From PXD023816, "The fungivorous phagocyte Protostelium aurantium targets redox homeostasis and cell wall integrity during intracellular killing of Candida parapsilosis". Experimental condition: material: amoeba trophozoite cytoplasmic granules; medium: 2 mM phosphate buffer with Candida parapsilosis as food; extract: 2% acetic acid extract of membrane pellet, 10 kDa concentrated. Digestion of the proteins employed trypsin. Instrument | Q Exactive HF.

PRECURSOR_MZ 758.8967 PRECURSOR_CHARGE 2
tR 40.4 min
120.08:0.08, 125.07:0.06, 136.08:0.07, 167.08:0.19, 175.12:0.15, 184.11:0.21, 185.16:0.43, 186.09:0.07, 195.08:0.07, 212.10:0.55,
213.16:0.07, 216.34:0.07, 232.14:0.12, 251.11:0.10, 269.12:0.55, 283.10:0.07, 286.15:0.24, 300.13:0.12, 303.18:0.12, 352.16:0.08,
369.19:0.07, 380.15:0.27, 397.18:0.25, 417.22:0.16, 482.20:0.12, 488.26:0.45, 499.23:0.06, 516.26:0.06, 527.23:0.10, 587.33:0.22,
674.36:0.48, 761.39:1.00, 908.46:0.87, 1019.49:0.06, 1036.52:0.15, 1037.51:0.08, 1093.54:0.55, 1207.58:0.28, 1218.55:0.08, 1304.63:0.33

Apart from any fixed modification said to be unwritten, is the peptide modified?
None.

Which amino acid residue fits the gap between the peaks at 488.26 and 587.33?
The gap amounts to 99.07; the matching residue is valine (V) at residue mass 99.07.

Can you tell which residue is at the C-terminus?
Arginine, i.e. R.

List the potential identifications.
VIPNGQFSSVANAGR
Estimated probability: 99%
Competing matches: n/a

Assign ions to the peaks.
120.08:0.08 Imm-F, 125.07:0.06 ?, 136.08:0.07 ?, 167.08:0.19 ?, 175.12:0.15 y1, 184.11:0.21 internal-PN-28, 185.16:0.43 a2, 186.09:0.07 internal-GQ, 195.08:0.07 ?, 212.10:0.55 internal-PN,
213.16:0.07 b2, 216.34:0.07 ?, 232.14:0.12 y2, 251.11:0.10 ?, 269.12:0.55 internal-PNG, 283.10:0.07 ?, 286.15:0.24 y3-17, 300.13:0.12 internal-NGQ, 303.18:0.12 y3, 352.16:0.08 ?,
369.19:0.07 ?, 380.15:0.27 ?, 397.18:0.25 internal-PNGQ, 417.22:0.16 y4, 482.20:0.12 ?, 488.26:0.45 y5, 499.23:0.06 ?, 516.26:0.06 ?, 527.23:0.10 ?, 587.33:0.22 y6,
674.36:0.48 y7, 761.39:1.00 y8, 908.46:0.87 y9, 1019.49:0.06 y10-17, 1036.52:0.15 y10, 1037.51:0.08 ?, 1093.54:0.55 y11, 1207.58:0.28 y12, 1218.55:0.08 ?, 1304.63:0.33 y13

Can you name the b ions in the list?
b2.

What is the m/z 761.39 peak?
m/z 761.39 is y8: the last 8 residues (SSVANAGR), charge 1+.

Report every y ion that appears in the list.
y1, y2, y3, y4, y5, y6, y7, y8, y9, y10, y11, y12 and y13.

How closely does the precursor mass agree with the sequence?
Error -0.4 ppm vs. calculated m/z 758.8970.